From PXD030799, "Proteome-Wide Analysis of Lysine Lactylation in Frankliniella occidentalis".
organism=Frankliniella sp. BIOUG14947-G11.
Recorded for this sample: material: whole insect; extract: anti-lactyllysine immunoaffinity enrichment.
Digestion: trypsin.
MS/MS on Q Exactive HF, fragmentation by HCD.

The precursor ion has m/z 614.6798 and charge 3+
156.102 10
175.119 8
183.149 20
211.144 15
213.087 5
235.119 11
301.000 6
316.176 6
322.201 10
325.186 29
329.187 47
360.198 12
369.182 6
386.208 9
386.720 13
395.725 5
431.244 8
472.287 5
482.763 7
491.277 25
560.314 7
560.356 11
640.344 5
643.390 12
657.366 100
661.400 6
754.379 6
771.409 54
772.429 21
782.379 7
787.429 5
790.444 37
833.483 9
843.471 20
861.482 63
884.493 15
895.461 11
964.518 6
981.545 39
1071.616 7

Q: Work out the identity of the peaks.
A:
mz,ion
175.119,y1
183.149,int. PL-CO
211.144,int. PL
235.119,b2
316.176,b3-H2O
322.201,b6-H2O++
325.186,int. PLN
329.187,y5++
360.198,y3
386.208,y6++
386.720,b7-H2O++
395.725,b7++
431.244,b8++
482.763,y8-NH3++
491.277,y8++
560.314,y4
560.356,b5
640.344,y5-NH3
643.390,b6-H2O
657.366,y5
661.400,b6
754.379,y6-NH3
771.409,y6
772.429,b7-H2O
790.444,b7
833.483,a8
843.471,b8-H2O
861.482,b8
884.493,y7
964.518,y8-NH3
981.545,y8
1071.616,b10

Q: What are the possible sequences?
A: HPVLLTEAPLNPK[Lactyl]ANR - 0.90

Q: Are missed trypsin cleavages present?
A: Count: 0.

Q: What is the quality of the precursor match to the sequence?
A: Calculation gives m/z 614.6793, hence an error of +0.9 ppm.

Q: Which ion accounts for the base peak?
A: The signal at m/z 657.366 is annotated y5: the last 5 residues (PKANR), charge 1+.

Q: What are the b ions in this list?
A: b2, b5, b6, b7, b8 and b10.